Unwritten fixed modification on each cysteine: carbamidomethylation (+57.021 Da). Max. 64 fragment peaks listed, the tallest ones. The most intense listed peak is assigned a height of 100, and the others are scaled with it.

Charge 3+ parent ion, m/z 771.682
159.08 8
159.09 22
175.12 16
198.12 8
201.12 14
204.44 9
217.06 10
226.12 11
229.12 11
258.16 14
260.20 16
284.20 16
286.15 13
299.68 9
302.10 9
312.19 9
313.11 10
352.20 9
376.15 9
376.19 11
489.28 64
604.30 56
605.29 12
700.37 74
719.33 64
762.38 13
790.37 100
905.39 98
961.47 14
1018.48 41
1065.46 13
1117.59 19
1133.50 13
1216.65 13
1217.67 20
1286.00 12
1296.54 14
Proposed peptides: {"VWTSGQVEEYDLDADDINSR at M+1": 0.90}
Modifications: none | Chemical formula: C98H146N26O39 | Monoisotopic mass: 2311.0240 Da | Backbone bonds with an ion: 10 of 19 | From protein: Aquaporin-1 (AQP1, P29972) | Species: Homo sapiens | Order not fixed by the main ion series: V1-W2, T3-Y10, N18-S19
Fragment ions: {"159.09": "imm. W", "175.12": "y1", "201.12": "internal VE-CO", "229.12": "internal VE", "258.16": "a2", "286.15": "b2", "376.19": "y3", "489.28": "y4", "604.30": "y5", "719.33": "y6", "790.37": "y7", "905.39": "y8", "1018.48": "y9", "1133.50": "y10"}

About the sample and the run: The sample material stems from Homo sapiens. Sample conditions: material: urine; method: MStern blot, Q Exactive, 75 min gradient, DDA. Proteins were subjected to digestion with trypsin. Fragmentation by HCD.